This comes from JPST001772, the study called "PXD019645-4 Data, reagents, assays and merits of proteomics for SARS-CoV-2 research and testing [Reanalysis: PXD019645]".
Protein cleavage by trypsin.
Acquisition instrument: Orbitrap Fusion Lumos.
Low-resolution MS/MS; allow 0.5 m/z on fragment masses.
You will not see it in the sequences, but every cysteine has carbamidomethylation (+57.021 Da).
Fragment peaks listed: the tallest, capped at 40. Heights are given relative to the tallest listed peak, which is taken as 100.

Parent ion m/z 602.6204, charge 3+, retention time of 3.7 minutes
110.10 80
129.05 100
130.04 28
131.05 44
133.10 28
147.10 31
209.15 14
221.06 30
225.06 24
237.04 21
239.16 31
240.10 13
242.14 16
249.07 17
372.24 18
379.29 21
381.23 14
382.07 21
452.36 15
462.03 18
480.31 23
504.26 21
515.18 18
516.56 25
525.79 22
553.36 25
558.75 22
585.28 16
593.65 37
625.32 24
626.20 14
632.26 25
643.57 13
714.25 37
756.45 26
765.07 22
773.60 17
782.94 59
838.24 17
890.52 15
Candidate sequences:
1. LQHTYLCEEKENNK, confident
Precursor error: -1.1 ppm; Matched intensity: 56%; Bonds covered: 10 of 13; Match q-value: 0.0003; Observed mass: 1804.839 Da; Order not shown by the fragments: L1-Q2, Y5-L6, E11-N12
Peaks accounted for: 147.10 (y1), 131.05 (y2^2+), 504.26 (y4), 632.26 (y5), 381.23 (y6^2+), 890.52 (y7), 525.79 (y8^2+), 714.25 (y11^2+), 782.94 (y12^2+), 242.14 (b2), 379.29 (b3), 480.31 (b4), 756.45 (b6), 773.60 (b12^2+), 129.05 (y1-H2O), 225.06 (b2-NH3), 625.32 (b5-H2O), 110.10 (imm H)